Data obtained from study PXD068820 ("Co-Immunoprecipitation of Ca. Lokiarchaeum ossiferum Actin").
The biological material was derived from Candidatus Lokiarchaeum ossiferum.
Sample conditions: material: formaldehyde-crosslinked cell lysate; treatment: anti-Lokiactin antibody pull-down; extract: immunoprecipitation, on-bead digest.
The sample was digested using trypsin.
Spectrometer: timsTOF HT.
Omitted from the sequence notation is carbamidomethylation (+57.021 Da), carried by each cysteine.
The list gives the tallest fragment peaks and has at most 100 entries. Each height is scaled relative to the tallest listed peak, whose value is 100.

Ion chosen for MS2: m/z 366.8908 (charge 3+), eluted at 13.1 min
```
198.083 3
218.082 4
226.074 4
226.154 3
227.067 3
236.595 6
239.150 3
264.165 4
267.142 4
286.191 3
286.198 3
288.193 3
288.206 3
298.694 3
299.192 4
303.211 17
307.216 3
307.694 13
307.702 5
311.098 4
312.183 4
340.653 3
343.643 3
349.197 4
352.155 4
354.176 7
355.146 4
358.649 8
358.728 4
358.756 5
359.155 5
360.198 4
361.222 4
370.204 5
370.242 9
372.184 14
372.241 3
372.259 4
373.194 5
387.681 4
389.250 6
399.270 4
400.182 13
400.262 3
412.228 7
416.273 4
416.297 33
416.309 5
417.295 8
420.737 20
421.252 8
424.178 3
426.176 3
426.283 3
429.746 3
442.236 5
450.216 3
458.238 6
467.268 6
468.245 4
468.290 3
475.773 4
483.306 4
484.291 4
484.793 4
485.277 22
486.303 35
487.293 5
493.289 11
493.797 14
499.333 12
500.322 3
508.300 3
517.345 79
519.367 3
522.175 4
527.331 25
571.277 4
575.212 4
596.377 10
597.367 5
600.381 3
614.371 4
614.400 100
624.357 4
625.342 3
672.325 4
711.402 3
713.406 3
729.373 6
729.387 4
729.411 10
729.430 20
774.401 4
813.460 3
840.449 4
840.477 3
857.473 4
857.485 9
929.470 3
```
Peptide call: LKQDPTIRK [99%]
Chemical formula: C48H87N15O14; Monoisotopic mass: 1097.6557 Da; Intensity explained: 52%; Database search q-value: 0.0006; Protein match: GTP-binding protein (NEF87_004951, A0ABY6HZ94); Observed mass: 1097.651 Da
Marked peaks: y2 = 303.211 | y3 = 416.297 | y4 = 517.345 | y5 = 614.400 | y5²⁺ = 307.702 | y6 = 729.430 | y7 = 857.485 | y8²⁺ = 493.289 | b3 = 370.242 | b4 = 485.277 | y2-NH3 = 286.191 | y3-NH3 = 399.270 | y4-H2O = 499.333 | y4-NH3 = 500.322 | y5-H2O = 596.377 | y5-NH3 = 597.367 | y5-H2O²⁺ = 298.694 | y5-NH3²⁺ = 299.192 | y6-H2O = 711.402 | y7-NH3 = 840.449 | y7-NH3²⁺ = 420.737 | y8-H2O²⁺ = 484.291 | b4-H2O = 467.268 | b4-NH3 = 468.245 | prec-NH3³⁺ = 361.222 | int(KQD) = 372.184 | int(PTIR) = 468.290 | y8-H2O²⁺ M+1 = 484.793